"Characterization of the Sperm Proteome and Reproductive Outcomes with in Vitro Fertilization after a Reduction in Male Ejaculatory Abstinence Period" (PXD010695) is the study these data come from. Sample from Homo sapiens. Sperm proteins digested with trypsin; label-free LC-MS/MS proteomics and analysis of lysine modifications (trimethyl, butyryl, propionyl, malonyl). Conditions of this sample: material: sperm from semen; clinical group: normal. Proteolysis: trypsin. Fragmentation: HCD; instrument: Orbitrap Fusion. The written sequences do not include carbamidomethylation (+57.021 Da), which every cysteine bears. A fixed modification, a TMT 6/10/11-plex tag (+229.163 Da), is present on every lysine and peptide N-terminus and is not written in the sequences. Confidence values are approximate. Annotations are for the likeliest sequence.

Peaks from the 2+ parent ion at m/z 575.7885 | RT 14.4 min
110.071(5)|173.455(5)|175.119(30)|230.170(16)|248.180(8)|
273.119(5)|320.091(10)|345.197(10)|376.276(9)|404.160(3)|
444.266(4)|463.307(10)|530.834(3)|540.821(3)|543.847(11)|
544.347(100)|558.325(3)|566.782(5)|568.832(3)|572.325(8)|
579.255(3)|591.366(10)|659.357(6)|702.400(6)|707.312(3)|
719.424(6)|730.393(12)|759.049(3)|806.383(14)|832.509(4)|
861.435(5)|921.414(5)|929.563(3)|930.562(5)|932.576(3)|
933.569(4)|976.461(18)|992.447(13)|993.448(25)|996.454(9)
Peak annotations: y(1) = 175.119; tag ion = 230.170; y(2)-NH3 = 273.119; b(1) = 345.197; y(3)-NH3 = 404.160; b(2) = 444.266; precursor-H2O(2+) = 566.782; b(3) = 572.325; y(5) = 579.255; b(4) = 659.357; a(5) = 702.400; y(6) = 707.312; b(5) = 730.393; y(7) = 806.383; b(6) = 861.435; b(7) = 976.461
Candidates, best first:
1. DVQSAMDR [99%]
Mods: only the fixed ones
Molecular formula: C43[13C]4H80N13[15N]O17S
Monoisotopic mass: 1149.5651 Da
Mass error: -2.3 ppm
Intensity explained: 36%
From protein: E3 ubiquitin-protein ligase UBR3 (UBR3, Q6ZT12)
Protein positions: 877-884
Organism: Homo sapiens
Neutral mass: 1149.562 Da
Order not shown by the fragments: none